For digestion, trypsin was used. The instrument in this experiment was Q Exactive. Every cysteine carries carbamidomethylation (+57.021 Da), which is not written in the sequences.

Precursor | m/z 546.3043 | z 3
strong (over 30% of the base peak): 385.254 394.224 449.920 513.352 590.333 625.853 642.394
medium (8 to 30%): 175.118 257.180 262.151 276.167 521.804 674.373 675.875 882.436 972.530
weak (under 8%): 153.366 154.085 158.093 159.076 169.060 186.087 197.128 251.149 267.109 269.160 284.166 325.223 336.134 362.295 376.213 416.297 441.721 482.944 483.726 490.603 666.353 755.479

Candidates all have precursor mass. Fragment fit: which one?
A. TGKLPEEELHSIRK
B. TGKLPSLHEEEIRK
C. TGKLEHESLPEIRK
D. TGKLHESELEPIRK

D - TGKLHESELEPIRK. The counts of b and y ions that match are 3 for A, 4 for B, 8 for C and 11 for D.

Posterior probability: 99%
Marked peaks: b2 (159.076), y4^2 (257.180), b5^2 (269.160), y3 (416.297), b8^2 (441.721), y4 (513.352), y5 (642.394), b6 (666.353), y11^2 (675.875), y6 (755.479), b8 (882.436)